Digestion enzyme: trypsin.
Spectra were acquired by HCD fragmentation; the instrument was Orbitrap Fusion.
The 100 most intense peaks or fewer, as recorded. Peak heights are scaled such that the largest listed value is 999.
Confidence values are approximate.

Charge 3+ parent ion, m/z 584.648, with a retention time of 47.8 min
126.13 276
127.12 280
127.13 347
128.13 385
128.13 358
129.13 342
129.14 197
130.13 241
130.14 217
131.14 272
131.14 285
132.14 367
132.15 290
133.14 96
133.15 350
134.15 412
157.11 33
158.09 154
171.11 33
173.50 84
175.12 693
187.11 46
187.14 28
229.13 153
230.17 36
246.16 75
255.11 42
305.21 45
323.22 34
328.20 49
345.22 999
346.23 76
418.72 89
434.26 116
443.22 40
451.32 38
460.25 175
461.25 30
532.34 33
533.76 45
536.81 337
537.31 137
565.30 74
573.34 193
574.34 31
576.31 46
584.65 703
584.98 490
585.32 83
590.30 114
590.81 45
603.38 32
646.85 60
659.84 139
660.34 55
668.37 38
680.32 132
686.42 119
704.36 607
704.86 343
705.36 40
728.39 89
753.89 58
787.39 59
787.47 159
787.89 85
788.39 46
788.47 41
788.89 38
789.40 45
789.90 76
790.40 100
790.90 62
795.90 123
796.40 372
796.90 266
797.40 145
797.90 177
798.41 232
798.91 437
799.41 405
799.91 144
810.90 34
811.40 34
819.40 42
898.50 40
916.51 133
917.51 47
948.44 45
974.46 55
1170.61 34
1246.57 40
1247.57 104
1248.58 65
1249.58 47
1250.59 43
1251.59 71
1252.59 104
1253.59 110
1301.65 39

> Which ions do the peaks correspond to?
[(175.12, "y1 +R"), (246.16, "y2 +A"), (345.22, "y3 +V"), (460.25, "y4 +D"), (573.34, "y5 +I"), (686.42, "y6 +L"), (787.47, "y7 +T"), (916.51, "y8 +E"), (536.81, "y9(2+) +R"), (659.84, "y11(2+) +MD"), (434.26, "b1 +(tmtpro)-E"), (565.30, "b2 +M"), (680.32, "b3 +D"), (418.72, "b4(2+) +R"), (533.76, "b6(2+) +ET"), (590.30, "b7(2+) +L"), (646.85, "b8(2+) +I"), (704.36, "b9(2+) +D"), (753.89, "b10(2+) +V"), (157.11, "y1-18"), (158.09, "y1-17"), (229.13, "y2-17"), (328.20, "y3-17"), (443.22, "y4-17"), (898.50, "y8-18"), (1170.61, "y10-17"), (1301.65, "y11-17"), (819.40, "b4-17"), (948.44, "b5-17"), (584.65, "p(3+)"), (171.11, "internal VA"), (305.21, "whole tag"), (126.13, "tag reporter"), (127.12, "tag reporter"), (127.13, "tag reporter"), (128.13, "tag reporter"), (128.13, "tag reporter"), (129.13, "tag reporter"), (129.14, "tag reporter"), (130.13, "tag reporter"), (130.14, "tag reporter"), (131.14, "tag reporter"), (131.14, "tag reporter"), (132.14, "tag reporter"), (132.15, "tag reporter"), (133.14, "tag reporter"), (133.15, "tag reporter"), (134.15, "tag reporter"), (346.23, "y3 isotope"), (461.25, "y4 isotope"), (537.31, "y9(2+) isotope"), (574.34, "y5 isotope"), (584.98, "p(3+) isotope"), (585.32, "p(3+) 2nd isotope"), (590.81, "b7(2+) isotope"), (660.34, "y11(2+) isotope"), (704.86, "b9(2+) isotope"), (705.36, "b9(2+) 2nd isotope"), (788.47, "y7 isotope"), (917.51, "y8 isotope")]

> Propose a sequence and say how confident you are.
(tmtpro)-EMDRETLIDVAR - 99%

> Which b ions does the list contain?
b1, b2, b3, b4, b6, b7, b8, b9 and b10.

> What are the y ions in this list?
y1, y2, y3, y4, y5, y6, y7, y8, y9 and y11.